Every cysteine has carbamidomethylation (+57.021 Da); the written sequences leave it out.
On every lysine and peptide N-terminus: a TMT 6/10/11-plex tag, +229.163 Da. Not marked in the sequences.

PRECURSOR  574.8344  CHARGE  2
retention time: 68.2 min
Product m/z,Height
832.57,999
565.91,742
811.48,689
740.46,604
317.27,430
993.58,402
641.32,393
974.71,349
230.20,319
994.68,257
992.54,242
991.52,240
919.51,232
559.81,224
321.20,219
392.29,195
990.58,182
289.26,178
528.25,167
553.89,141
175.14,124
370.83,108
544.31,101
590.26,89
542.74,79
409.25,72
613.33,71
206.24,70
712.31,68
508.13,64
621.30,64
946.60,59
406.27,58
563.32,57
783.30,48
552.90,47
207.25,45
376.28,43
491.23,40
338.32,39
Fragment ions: 832.57 (y7), 565.91 (p-18(2+)), 811.48 (b6), 740.46 (b5), 317.27 (b1), 641.32 (b4), 974.71 (b7), 321.20 (y2-17), 392.29 (y3-17), 289.26 (a1), 528.25 (b3), 175.14 (y1), 409.25 (y3), 613.33 (a4), 508.13 (y4), 621.30 (y5), 946.60 (a7), 491.23 (y4-17), 338.32 (y2)
Interpretation: SPNLVAYR
Probability correct: 0.99
Not ruled out: nothing close
Modifications: only the fixed ones
Monoisotopic mass: 1147.6552 Da
Matched intensity: 64%
Cleavages seen: 6 of 7
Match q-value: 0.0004
Source protein: Atrazine chlorohydrolase (PAPYR_8867, A0ABQ8U9P2)
Organism: Paratrimastix pyriformis
Observed mass: 1147.654 Da
Order not shown by the fragments: P2-N3

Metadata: Sample organism: Paratrimastix pyriformis. For digestion, trypsin was used. Instrument: Orbitrap Fusion (fragmentation by CID). Expect fragment mass errors of up to 0.5 m/z.